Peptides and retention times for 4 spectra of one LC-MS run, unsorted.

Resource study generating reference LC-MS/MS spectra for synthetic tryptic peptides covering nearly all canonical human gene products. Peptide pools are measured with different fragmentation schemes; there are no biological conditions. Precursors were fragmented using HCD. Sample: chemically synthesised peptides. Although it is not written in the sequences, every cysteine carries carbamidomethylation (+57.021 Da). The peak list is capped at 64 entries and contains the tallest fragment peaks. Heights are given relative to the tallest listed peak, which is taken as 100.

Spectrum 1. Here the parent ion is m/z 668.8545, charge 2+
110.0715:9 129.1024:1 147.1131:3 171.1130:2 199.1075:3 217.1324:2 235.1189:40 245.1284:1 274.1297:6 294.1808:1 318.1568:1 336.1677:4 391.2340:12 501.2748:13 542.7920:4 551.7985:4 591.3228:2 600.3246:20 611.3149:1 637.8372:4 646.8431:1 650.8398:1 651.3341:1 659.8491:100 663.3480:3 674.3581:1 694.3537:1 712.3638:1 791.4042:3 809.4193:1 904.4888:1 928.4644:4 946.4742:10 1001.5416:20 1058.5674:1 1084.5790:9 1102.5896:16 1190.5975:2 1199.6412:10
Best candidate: HPTPLQSGQPFK, confident, 99%
Peak assignments:
110.0715: immonium H
129.1024: y1-H2O
147.1131: y1
171.1130: int(PT-CO)
199.1075: int(PT)
217.1324: int(PF-CO)
235.1189: b2
245.1284: int(PF)
294.1808: y2
318.1568: b3-H2O
336.1677: b3
391.2340: y3
501.2748: y9++
542.7920: y10-H2O++
551.7985: y10++
591.3228: y11-H2O++
600.3246: y11++
611.3149: int(PLQSGQ)
659.8491: p-H2O++
663.3480: y6
674.3581: b6
791.4042: y7
904.4888: y8
928.4644: b9-H2O
946.4742: b9
1001.5416: y9
1084.5790: y10-H2O
1102.5896: y10
1190.5975: b11
1199.6412: y11
tR = 24.1 min

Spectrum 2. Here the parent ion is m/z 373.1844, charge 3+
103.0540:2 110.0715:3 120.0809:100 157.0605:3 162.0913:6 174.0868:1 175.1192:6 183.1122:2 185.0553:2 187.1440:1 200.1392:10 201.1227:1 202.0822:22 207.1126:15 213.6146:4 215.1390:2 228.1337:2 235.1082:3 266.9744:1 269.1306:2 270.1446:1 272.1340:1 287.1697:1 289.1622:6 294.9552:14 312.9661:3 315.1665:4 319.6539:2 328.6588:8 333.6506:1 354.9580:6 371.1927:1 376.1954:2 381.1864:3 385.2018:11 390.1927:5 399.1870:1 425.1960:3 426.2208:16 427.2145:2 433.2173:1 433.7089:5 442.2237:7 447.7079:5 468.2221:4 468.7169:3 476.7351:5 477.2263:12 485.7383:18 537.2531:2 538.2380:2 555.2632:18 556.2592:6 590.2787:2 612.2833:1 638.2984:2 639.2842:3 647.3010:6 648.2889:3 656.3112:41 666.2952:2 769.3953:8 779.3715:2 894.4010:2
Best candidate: FSNLTEHNR, confident, 99%
Peak assignments:
110.0715: immonium H
120.0809: immonium F
174.0868: int(SN-CO)
175.1192: y1
187.1440: int(LT-CO)
200.1392: int(NL-CO)
202.0822: int(SN)
207.1126: a2
213.6146: y3++
215.1390: int(LT)
228.1337: int(NL)
235.1082: b2
269.1306: y4-H2O++
272.1340: y2-NH3
289.1622: y2
315.1665: int(SNL)
319.6539: y5-H2O++
328.6588: y5++
376.1954: y6-H2O++
385.2018: y6++
426.2208: y3
433.2173: y7-H2O++
433.7089: y7-NH3++
442.2237: y7++
476.7351: y8-H2O++
477.2263: y8-NH3++
485.7383: y8++
537.2531: y4-H2O
538.2380: y4-NH3
555.2632: y4
638.2984: y5-H2O
639.2842: y5-NH3
656.3112: y5
769.3953: y6
tR = 17.6 min

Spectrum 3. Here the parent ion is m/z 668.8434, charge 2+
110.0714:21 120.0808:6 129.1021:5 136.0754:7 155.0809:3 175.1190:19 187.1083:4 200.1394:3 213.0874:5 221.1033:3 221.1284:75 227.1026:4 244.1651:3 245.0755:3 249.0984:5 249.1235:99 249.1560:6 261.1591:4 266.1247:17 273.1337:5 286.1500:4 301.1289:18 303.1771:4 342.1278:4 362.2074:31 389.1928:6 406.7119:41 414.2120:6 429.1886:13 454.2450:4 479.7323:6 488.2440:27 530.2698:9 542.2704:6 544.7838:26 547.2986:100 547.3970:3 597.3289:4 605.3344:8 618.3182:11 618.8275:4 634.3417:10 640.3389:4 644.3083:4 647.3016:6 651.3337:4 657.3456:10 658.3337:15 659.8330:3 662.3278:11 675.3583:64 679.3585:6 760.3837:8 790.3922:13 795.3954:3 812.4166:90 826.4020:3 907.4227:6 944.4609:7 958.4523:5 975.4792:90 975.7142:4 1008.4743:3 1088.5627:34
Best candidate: TFIYHQPFQR, confident, 99%
Peak assignments:
110.0714: immonium H
120.0808: immonium F
136.0754: immonium Y
175.1190: y1
221.1284: a2
249.1235: b2
261.1591: int(FI)
266.1247: int(HQ)
273.1337: int(YH-CO)
286.1500: y2-NH3
301.1289: int(YH)
303.1771: y2
362.2074: b3
406.7119: y6++
414.2120: int(IYH)
429.1886: int(YHQ)
479.7323: y7-NH3++
488.2440: y7++
530.2698: y4-NH3
542.2704: int(IYHQ)
544.7838: y8++
547.2986: y4
618.3182: y9++
658.3337: y5-NH3
659.8330: p-H2O++
662.3278: b5
675.3583: y5
790.3922: b6
795.3954: y6-NH3
812.4166: y6
958.4523: y7-NH3
975.4792: y7
1088.5627: y8
tR = 30.3 min

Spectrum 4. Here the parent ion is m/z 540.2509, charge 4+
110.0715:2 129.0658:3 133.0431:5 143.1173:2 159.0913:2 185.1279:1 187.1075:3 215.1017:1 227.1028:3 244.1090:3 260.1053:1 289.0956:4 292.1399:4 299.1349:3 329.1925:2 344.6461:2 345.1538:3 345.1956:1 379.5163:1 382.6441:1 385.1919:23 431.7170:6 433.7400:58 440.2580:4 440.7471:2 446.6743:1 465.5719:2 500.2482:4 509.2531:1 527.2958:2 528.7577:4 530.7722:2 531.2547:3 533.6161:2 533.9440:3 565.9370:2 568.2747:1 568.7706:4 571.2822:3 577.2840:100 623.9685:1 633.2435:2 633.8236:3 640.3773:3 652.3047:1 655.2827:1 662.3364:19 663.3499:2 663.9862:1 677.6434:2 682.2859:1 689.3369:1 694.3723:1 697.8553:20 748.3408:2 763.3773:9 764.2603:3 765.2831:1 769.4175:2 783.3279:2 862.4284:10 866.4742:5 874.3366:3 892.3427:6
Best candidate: GACTGWMAGIPGHPGHNGAPGR, confident, 99%
Peak assignments:
110.0715: immonium H
129.0658: b2
133.0431: immonium C(cam)
159.0913: immonium W
244.1090: int(GW)
260.1053: int(MAG)
289.0956: b3
292.1399: int(PGH)
329.1925: y3
345.1538: int(TGW)
385.1919: y12+++
431.7170: y9++
465.5719: y15+++
500.2482: y10++
509.2531: y16+++
528.7577: y11++
568.7706: y12-NH3++
571.2822: y17+++
577.2840: y12++
623.9685: y19+++
633.2435: b6
633.8236: y13++
662.3364: y14++
689.3369: y15-NH3++
697.8553: y15++
748.3408: y8-NH3
763.3773: y16++
862.4284: y9
874.3366: b9-H2O
892.3427: b9
tR = 29.8 min